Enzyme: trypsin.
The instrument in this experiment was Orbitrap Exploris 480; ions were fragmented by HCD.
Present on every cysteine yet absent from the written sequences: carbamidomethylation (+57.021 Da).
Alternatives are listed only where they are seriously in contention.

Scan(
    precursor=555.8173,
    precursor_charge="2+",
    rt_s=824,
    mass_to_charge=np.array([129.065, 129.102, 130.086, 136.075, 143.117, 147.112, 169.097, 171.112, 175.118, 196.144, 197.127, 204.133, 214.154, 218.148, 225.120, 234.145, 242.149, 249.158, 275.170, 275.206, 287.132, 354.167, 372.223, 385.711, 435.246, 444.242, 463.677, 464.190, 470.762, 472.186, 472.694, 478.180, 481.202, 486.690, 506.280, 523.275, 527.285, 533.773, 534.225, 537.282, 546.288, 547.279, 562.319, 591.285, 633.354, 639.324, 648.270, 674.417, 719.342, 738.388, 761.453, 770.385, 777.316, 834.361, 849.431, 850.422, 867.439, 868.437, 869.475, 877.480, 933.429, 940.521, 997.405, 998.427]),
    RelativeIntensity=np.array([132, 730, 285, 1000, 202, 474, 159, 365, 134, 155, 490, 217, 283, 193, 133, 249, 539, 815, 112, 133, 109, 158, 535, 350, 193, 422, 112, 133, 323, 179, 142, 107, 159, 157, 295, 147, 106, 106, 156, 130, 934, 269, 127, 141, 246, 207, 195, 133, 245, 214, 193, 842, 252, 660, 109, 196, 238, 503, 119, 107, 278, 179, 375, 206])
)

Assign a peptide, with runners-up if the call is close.
VAAVHATNLSK
Assignment confidence: confident

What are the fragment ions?
129.10,y1-H2O+
130.09,y1-NH3+
143.12,a2+
147.11,y1+
171.11,b2+
214.15,a3+
234.15,y2+
242.15,b3+
287.13,internal-ATN
385.71,y7++
435.25,y8++
444.24,y4-NH3+
470.76,y9++
506.28,y10++
562.32,y5+
633.35,y6+
869.48,y8+
877.48,b9+
940.52,y9+

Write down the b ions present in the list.
b2, b3 and b9.

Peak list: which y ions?
y1, y2, y5, y6, y7, y8, y9 and y10.

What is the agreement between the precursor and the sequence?
Computed m/z 555.8169, giving +0.7 ppm error.

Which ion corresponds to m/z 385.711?
It is y7++ at m/z 385.711: the last 7 residues (HATNLSK), charge 2+.